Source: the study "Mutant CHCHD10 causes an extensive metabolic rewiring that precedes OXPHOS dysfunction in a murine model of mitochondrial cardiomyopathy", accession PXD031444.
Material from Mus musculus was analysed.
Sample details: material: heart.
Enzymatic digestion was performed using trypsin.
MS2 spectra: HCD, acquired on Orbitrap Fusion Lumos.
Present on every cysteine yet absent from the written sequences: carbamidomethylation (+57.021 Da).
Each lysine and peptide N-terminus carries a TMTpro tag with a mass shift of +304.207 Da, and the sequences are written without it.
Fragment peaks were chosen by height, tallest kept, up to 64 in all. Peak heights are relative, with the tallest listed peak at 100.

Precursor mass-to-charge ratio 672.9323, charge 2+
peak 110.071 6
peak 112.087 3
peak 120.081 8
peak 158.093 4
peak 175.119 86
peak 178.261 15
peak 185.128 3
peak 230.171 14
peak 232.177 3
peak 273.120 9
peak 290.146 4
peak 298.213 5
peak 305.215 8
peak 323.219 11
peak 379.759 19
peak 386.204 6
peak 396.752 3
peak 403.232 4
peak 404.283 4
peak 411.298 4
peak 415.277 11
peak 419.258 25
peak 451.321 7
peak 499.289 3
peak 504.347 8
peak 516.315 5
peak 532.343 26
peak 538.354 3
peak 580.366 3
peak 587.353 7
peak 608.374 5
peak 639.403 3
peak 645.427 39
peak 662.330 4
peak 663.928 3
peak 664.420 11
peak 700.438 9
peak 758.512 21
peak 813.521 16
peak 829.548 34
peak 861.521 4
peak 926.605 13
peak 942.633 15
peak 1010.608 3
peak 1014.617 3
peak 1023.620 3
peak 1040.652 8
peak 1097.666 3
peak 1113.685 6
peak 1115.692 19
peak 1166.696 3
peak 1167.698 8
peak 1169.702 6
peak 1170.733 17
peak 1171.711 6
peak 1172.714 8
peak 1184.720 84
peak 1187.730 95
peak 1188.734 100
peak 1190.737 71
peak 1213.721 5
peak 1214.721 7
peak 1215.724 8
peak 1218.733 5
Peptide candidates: {"NIIIALIDR": "almost certain, 99%"}
Monoisotopic mass: 1343.8461 Da | Share of listed intensity explained: 38% | Bond coverage: 8 of 8
Labelled peaks: 175.12 y1 | 290.15 y2 | 403.23 y3 | 516.32 y4 | 587.35 y5 | 700.44 y6 | 813.52 y7 | 926.61 y8 | 419.26 b1 | 532.34 b2 | 645.43 b3 | 758.51 b4 | 829.55 b5 | 942.63 b6 | 158.09 y1-NH3 | 273.12 y2-NH3 | 386.20 y3-NH3 | 499.29 y4-NH3 | 504.35 a2 | 663.93 precursor-H2O(2+) | 664.42 precursor-NH3(2+) | 298.21 int. IIA | 411.30 int. IIIA | 112.09 R-NH3 immonium | 305.22 tag ion